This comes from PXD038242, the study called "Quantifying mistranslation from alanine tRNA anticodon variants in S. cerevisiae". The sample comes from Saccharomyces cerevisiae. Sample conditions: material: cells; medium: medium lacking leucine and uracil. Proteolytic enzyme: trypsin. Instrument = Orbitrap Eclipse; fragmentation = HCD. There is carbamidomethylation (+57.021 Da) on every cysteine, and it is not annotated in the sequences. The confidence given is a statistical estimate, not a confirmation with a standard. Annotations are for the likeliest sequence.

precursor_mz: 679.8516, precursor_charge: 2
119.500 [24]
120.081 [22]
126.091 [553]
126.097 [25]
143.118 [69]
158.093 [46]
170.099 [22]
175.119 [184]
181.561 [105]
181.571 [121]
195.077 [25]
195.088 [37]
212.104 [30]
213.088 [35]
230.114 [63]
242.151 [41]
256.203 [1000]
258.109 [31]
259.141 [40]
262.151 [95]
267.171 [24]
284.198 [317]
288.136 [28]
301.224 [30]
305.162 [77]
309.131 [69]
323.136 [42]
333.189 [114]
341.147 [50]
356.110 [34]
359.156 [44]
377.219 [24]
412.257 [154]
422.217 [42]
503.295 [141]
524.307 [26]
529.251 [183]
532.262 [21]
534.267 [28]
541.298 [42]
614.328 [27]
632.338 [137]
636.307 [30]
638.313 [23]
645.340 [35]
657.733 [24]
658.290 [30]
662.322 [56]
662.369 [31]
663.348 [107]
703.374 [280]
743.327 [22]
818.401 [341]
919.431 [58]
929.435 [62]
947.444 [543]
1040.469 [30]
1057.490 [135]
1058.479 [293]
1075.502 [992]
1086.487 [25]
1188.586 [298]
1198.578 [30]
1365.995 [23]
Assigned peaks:
175.119	y1
262.151	y2
333.189	y3
503.295	y4
632.338	y5
703.374	y6
818.401	y7
947.444	y8
1075.502	y9
1188.586	y10
284.198	b2
412.257	b3
541.298	b4
158.093	y1-17
614.328	y5-18
929.435	y8-18
1057.490	y9-18
1058.479	y9-17
529.251	y9-18^2
267.171	b2-17
638.313	b5-18
143.118	a1
256.203	a2
230.114	QE-28 internal
242.151	LQ internal
258.109	QE internal
126.091	imm. K(ac)-17
Top hit: K(ac)LQEDAEK(ac)ASR
Estimated confidence: 90%
Modifications: acetylation on K1 and acetylation on K8
Formula: C56H95N17O22
Error: +3.6 ppm
Explained intensity: 80%
Bonds covered: 10 of 10
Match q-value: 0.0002
Organism: Saccharomyces cerevisiae